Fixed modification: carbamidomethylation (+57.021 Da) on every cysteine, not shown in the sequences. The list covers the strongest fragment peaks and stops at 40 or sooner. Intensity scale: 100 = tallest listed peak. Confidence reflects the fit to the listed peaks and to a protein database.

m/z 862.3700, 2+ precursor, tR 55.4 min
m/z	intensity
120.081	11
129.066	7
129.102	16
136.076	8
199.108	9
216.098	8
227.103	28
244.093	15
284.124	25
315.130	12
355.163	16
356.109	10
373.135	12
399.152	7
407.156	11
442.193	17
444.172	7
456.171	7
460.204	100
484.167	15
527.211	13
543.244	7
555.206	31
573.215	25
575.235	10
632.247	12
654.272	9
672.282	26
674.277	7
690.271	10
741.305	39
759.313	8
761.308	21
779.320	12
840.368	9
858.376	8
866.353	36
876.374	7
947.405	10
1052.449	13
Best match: EEDQAVSVSFGDPEGAS
Confidence in the match: 60%
Competing matches: EEDQAVSVSFGDPEGSA (40%)
The evidence is split between these peptides.
Measured neutral mass: 1722.725 Da
Ion assignments (top candidate): {"120.081": "imm. F", "129.066": "int GA", "199.108": "int PE-CO", "216.098": "y3-H2O", "227.103": "int PE", "244.093": "int DQ", "284.124": "int PEG", "315.130": "int DQA", "355.163": "int PEGA", "356.109": "b3-H2O", "373.135": "int EDQ", "399.152": "int GDPE", "407.156": "int SFGD", "442.193": "y5-H2O", "444.172": "int EDQA", "460.204": "y5", "484.167": "b4-H2O", "555.206": "b5-H2O", "573.215": "b5", "575.235": "y6", "632.247": "y7", "654.272": "b6-H2O", "672.282": "b6", "741.305": "b7-H2O", "759.313": "b7", "761.308": "y8-H2O", "779.320": "y8", "840.368": "b8-H2O", "858.376": "b8", "866.353": "y9", "947.405": "y10-H2O", "1052.449": "y11"}

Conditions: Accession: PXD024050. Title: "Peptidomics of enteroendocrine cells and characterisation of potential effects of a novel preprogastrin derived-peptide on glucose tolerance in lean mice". The sample was obtained from Mus musculus. FACS-sorted cells or tissue homogenised in 6 M guanidine HCl, 80% acetonitrile precipitation, HLB µElution SPE, reduction and alkylation; nano-flow LC-MS/MS on Q Exactive Plus, data-dependent acquisition, PEAKS identification. The samples were not digested with a protease.